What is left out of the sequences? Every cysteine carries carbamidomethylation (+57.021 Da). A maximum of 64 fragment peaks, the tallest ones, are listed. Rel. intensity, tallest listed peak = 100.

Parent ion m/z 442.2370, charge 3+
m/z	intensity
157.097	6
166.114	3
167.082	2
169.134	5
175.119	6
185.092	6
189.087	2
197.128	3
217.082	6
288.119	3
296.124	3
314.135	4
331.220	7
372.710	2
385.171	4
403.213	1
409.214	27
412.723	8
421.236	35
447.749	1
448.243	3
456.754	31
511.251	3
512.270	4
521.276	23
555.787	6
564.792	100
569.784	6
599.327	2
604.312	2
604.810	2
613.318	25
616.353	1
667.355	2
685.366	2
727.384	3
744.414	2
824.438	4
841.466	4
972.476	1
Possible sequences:
1. VPSEAPGAGVERR (high, 99%)
Mods: none; Formula: C55H93N19O19; Precursor error: -0.3 ppm; Explained intensity: 97%; Bond coverage: 9 of 12; Neutral mass: 1323.689 Da; Residues the ladder does not order: G7-A8, G9-E11
Fragment matches: y1 at 175.119; y2 at 331.220; y2 2+ at 166.114; y5 at 616.353; y7 at 744.414; y7 2+ at 372.710; y8 at 841.466; y8 2+ at 421.236; y9 2+ at 456.754; y10 2+ at 521.276; y11 2+ at 564.792; y12 2+ at 613.318; y12 3+ at 409.214; b2 at 197.128; y5-NH3 at 599.327; y7-NH3 at 727.384; y8-NH3 at 824.438; y8-NH3 2+ at 412.723; y9-H2O 2+ at 447.749; y9-NH3 2+ at 448.243; y10-H2O 2+ at 512.270; y11-H2O 2+ at 555.787; y12-H2O 2+ at 604.312; y12-NH3 2+ at 604.810; a2 at 169.134; internal GV at 157.097; internal PS-H2O at 167.082; internal PS at 185.092; internal SE-CO at 189.087; internal SE at 217.082; internal SEA at 288.119; internal PSE-H2O at 296.124; internal PSE at 314.135; internal PSEA at 385.171; internal PGAGVE at 511.251

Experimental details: Conditions of this sample: run type: standard. Peptide fragmentation: HCD. Sample: chemically synthesised peptides.